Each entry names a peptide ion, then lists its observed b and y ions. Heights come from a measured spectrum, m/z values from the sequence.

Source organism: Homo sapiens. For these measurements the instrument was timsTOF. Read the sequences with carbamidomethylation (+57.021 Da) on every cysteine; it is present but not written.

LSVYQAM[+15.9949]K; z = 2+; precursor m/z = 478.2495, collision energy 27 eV
mz 294.148 abund 483 y2
mz 365.185 abund 756 y3
mz 493.244 abund 568 y4
mz 591.314 abund 307 b5
mz 656.307 abund 1000 y5
mz 755.376 abund 295 y6
mz 842.408 abund 778 y7

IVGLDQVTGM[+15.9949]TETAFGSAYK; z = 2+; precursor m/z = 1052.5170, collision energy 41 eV
mz 381.213 abund 558 y3
mz 498.292 abund 742 b5
mz 525.267 abund 783 y5
mz 672.335 abund 1000 y6
mz 725.419 abund 600 b7
mz 826.467 abund 625 b8
mz 883.488 abund 367 b9
mz 1030.524 abund 500 b10
mz 1074.510 abund 208 y10
mz 1131.571 abund 250 b11
mz 1278.567 abund 675 y12
mz 1379.615 abund 383 y13
mz 1432.699 abund 483 b14
mz 1478.683 abund 433 y14

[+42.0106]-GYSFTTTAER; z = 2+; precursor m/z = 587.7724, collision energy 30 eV
mz 375.199 abund 563 y3
mz 476.246 abund 221 y4
mz 497.203 abund 448 b4
mz 577.294 abund 608 y5
mz 678.342 abund 1000 y6
mz 800.346 abund 332 b7
mz 825.410 abund 376 y7
mz 912.442 abund 409 y8

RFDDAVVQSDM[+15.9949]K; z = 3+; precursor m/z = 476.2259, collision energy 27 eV
mz 294.148 abund 154 y2
mz 409.175 abund 257 y3
mz 419.204 abund 138 b3
mz 447.223 abund 40 y8++
mz 496.207 abund 406 y4
mz 534.231 abund 440 b4
mz 605.268 abund 1000 b5
mz 624.266 abund 148 y5
mz 704.336 abund 955 b6
mz 723.334 abund 174 y6
mz 803.405 abund 218 b7
mz 822.403 abund 137 y7